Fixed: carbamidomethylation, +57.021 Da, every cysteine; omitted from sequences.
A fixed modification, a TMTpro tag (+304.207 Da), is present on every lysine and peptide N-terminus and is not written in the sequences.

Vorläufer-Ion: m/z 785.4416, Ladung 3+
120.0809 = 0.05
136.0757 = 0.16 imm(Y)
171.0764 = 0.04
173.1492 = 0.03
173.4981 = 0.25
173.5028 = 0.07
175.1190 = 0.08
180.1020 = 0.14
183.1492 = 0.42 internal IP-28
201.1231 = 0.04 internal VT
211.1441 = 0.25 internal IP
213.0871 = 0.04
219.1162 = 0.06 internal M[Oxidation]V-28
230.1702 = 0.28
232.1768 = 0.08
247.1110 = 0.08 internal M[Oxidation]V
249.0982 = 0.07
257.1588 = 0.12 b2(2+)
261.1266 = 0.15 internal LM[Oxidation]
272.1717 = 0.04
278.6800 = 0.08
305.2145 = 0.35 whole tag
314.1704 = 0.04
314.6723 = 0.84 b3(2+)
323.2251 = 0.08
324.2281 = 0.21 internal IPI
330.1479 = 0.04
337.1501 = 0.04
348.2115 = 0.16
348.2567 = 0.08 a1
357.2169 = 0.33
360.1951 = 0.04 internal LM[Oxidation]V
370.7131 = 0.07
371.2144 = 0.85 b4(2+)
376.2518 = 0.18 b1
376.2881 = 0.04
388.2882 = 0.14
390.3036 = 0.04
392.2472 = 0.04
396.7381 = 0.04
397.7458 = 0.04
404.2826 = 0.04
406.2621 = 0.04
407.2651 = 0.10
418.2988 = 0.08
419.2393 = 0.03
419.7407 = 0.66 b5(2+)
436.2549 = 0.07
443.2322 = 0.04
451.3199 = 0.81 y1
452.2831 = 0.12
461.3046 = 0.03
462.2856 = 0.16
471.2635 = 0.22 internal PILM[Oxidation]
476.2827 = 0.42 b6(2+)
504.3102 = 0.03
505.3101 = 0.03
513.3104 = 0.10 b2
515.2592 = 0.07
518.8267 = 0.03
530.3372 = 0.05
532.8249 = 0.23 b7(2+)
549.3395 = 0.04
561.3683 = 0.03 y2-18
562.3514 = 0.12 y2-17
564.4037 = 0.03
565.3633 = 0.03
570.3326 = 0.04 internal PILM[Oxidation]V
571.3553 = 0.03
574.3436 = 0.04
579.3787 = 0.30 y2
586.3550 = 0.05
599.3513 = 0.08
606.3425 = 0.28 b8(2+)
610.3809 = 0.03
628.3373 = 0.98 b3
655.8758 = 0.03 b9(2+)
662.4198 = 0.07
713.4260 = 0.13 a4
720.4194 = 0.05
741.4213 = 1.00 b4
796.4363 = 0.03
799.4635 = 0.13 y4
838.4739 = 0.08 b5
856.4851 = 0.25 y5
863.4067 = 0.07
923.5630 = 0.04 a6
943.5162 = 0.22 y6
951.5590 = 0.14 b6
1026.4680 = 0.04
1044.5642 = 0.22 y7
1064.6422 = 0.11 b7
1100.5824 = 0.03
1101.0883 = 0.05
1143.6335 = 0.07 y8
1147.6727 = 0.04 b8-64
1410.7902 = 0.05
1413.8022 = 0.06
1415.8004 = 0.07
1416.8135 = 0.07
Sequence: AHDIPILM[Oxidation]VTSGGYQK (prob. 0.99)
Formula: C93[13C]14H174N22[15N]4O30S | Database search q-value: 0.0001 | Species: Rattus norvegicus | Neutral mass: 2353.303 Da

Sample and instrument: Sample from Rattus norvegicus. Sample details: material: whole brain. Protein cleavage by trypsin. Fragment spectra were generated by HCD and measured on Orbitrap Fusion.